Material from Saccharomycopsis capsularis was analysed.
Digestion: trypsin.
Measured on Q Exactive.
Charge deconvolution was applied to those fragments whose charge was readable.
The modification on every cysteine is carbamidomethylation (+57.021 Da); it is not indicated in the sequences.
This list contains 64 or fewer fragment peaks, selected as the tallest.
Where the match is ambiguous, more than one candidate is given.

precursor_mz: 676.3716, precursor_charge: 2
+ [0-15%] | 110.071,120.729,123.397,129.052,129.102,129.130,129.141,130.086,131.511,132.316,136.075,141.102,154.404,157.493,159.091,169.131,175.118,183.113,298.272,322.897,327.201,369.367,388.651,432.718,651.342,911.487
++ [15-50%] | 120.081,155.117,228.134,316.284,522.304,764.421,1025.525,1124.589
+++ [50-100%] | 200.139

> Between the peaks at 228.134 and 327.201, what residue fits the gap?
The difference is 99.067, which corresponds to valine (V), residue mass 99.068.

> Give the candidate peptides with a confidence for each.
NIVNFLEAYLR [secure, 99%]

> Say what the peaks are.
imm. F 120.08, imm. Y 136.08, y1 175.12, a2 200.14, b2 228.13, b3 327.20, y4 522.30, y5 651.34, y6 764.42, y7 911.49, y8 1025.53, y9 1124.59